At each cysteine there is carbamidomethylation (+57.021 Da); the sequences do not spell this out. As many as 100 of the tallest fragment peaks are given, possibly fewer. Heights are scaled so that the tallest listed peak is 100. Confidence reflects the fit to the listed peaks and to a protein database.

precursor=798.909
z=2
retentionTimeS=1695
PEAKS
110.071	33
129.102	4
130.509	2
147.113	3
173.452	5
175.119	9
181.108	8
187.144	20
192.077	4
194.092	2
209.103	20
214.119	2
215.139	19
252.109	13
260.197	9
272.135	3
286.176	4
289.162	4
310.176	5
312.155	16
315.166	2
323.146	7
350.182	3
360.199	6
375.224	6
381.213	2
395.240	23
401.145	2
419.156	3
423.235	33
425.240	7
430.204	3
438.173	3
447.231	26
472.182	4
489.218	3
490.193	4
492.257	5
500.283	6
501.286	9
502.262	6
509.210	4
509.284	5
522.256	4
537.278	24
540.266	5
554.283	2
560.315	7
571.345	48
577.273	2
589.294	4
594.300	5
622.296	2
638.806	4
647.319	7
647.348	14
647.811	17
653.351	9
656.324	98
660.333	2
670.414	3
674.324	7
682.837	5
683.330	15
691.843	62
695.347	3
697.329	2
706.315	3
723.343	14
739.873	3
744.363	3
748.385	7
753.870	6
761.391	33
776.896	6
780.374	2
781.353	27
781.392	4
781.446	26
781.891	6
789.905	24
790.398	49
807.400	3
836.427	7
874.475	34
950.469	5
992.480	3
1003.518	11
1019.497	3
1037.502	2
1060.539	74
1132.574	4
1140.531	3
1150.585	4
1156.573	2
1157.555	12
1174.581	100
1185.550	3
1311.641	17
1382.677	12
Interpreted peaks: [(175.119, "y1"), (289.162, "y2"), (360.199, "y3"), (447.231, "y4"), (560.315, "y5"), (647.348, "y6"), (761.391, "y7"), (874.475, "y8"), (1003.518, "y9"), (502.262, "y9++"), (1060.539, "y10"), (1174.581, "y11"), (1311.641, "y12"), (656.324, "y12++"), (1382.677, "y13"), (691.843, "y13++"), (748.385, "y14++"), (215.139, "b2"), (286.176, "b3"), (423.235, "b4"), (537.278, "b5"), (594.300, "b6"), (723.343, "b7"), (836.427, "b8"), (950.469, "b9"), (1037.502, "b10"), (1150.585, "b11"), (272.135, "y2-NH3"), (430.204, "y4-NH3"), (744.363, "y7-NH3"), (522.256, "y10-NH3++"), (1156.573, "y11-H2O"), (1157.555, "y11-NH3"), (647.319, "y12-H2O++"), (647.811, "y12-NH3++"), (682.837, "y13-H2O++"), (683.330, "y13-NH3++"), (739.873, "y14-NH3++"), (577.273, "b6-NH3"), (706.315, "b7-NH3"), (1019.497, "b10-H2O"), (1132.574, "b11-H2O"), (187.144, "a2"), (395.240, "a4"), (509.284, "a5"), (695.347, "a7"), (789.905, "p-H2O++"), (790.398, "p-NH3++"), (181.108, "int. AH-CO"), (209.103, "int. AH"), (252.109, "int. HN"), (315.166, "int. INS"), (323.146, "int. AHN"), (438.173, "int. HNGE"), (110.071, "immonium H")]
ID: TLAHNGEINSISANR
How sure: confident, 99%
Matched intensity: 76%; Bond coverage: 14 of 14; Neutral mass: 1595.803 Da; Order not fixed by the main ion series: none

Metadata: Organisms in this study: Sulfurospirillum multivorans and Sulfurospirillum cavolei NBRC 109482. Proteomics of Sulfurospirillum multivorans and Sulfurospirillum cavolei to study fermentative hydrogen production. Cells were grown on pyruvate alone (fermentation) or pyruvate with fumarate as electron acceptor (respiration), and their proteomes were compared to identify the hydrogenase and enzymes involved in fermentation. Recorded for this sample: material: cells; extract: crude extract, short SDS gel cleanup. Cleaved with trypsin. Instrument used: Orbitrap Fusion. Fragmentation used: HCD.